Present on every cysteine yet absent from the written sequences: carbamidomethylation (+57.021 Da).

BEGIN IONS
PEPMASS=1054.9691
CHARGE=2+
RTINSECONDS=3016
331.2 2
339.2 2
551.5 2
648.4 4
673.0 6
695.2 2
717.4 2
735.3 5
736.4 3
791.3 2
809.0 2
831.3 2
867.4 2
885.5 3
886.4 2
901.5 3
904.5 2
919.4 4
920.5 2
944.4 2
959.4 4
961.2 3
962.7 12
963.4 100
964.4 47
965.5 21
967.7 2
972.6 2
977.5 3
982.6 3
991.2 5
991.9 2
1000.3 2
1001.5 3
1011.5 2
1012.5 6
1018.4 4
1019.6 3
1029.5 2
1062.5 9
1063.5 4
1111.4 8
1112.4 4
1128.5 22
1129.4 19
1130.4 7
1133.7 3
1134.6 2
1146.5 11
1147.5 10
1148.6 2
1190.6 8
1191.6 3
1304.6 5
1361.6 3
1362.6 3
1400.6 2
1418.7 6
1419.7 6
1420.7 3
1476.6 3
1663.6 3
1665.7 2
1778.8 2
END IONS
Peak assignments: 331.2 = y3; 648.4 = y6; 735.3 = y7; 963.4 = y9; 1062.5 = y10; 1133.7 = y11; 1190.6 = y12; 1304.6 = y13; 1361.6 = y14; 1418.7 = y15; 962.7 = y20++; 991.2 = y21++; 919.4 = b11; 1146.5 = b14; 1778.8 = b20; 717.4 = y7-H2O; 901.5 = b11-H2O; 959.4 = b12-NH3; 1029.5 = b13-H2O; 1128.5 = b14-H2O; 736.4 = y7 M+1; 920.5 = b11 M+1; 964.4 = y9 M+1; 1063.5 = y10 M+1; 1129.4 = b14-H2O M+1; 1134.6 = y11 M+1; 1147.5 = b14 M+1; 1191.6 = y12 M+1; 1362.6 = y14 M+1
Proposed sequence: GAGPYGGMGGNGAVPMSGMEGVR (0.99)
PTMs: none
Mass error: -0.1 ppm
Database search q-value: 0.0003
Precursor neutral mass: 2107.924 Da
Order not shown by the fragments: G1-A2, P4-M8, P15-M16, G18-E20, G21-R23

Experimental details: Species sampled: Trypanosoma cruzi Dm28c. Conditions of this sample: strain: Dm28c; treatment: pull-down bait TcSub2. Cleaved with trypsin. Spectra from LTQ Orbitrap XL ETD. MS2 resolution: low (0.5 m/z tolerance).